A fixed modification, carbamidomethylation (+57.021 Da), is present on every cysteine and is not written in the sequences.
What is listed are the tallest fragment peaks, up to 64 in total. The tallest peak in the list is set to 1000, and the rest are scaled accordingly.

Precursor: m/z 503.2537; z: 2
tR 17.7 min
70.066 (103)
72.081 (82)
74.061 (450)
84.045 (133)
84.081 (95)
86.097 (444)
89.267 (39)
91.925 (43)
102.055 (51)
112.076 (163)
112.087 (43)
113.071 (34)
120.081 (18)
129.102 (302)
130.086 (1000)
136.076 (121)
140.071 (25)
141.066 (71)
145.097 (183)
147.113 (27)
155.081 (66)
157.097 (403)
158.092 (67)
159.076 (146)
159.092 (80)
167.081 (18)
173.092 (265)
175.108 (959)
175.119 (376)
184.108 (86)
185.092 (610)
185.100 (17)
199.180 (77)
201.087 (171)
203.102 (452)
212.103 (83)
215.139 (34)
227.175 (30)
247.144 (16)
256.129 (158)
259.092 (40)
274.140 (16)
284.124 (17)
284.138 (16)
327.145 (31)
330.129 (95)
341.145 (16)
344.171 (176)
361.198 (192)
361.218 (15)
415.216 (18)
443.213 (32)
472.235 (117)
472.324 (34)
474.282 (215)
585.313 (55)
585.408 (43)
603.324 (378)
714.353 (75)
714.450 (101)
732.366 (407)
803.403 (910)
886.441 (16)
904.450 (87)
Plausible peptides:
1. TTAEEIWR (99%)
Modified residues: none | Chemical formula: C44H68N12O15 | Calculated monoisotopic mass: 1004.4927 Da | Precursor mass error: +0.1 ppm | Matched intensity: 68% | Bond coverage: 7 of 7 | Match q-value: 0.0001 | Organism: Acetivibrio thermocellus | Measured neutral mass: 1004.493 Da | Stretches of unproven order: none
Peak annotations: {"y1": 175.119, "y2": 361.198, "y3": 474.282, "y4": 603.324, "y5": 732.366, "y6": 803.403, "y7": 904.450, "b2": 203.102, "b3": 274.140, "y1-17": 158.092, "y2-17": 344.171, "y4-18": 585.313, "y5-18": 714.353, "y7-18": 886.441, "b2-18": 185.092, "b3-18": 256.129, "a1": 74.061, "a2": 175.108, "int. TA-28": 145.097, "int. TA-18": 155.081, "int. TA": 173.092, "int. AE": 201.087, "int. EE": 259.092, "int. AEE": 330.129, "int. AEEI": 443.213, "Imm-E-18": 84.045, "Imm-L/I": 86.097, "Imm-E": 102.055, "Imm-R-17": 112.087, "Imm-W": 159.092}

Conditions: Experimental condition: organism: SEM1b microbial consortium (Ruminiclostridium thermocellum, Coprothermobacter proteolyticus, Methanothermobacter thermautotrophicus and others); material: cells from culture; medium: spruce cellulose medium; time: 13 h. Peptides were produced with trypsin as the protease. For these measurements the instrument was Q Exactive and fragmentation was done by HCD.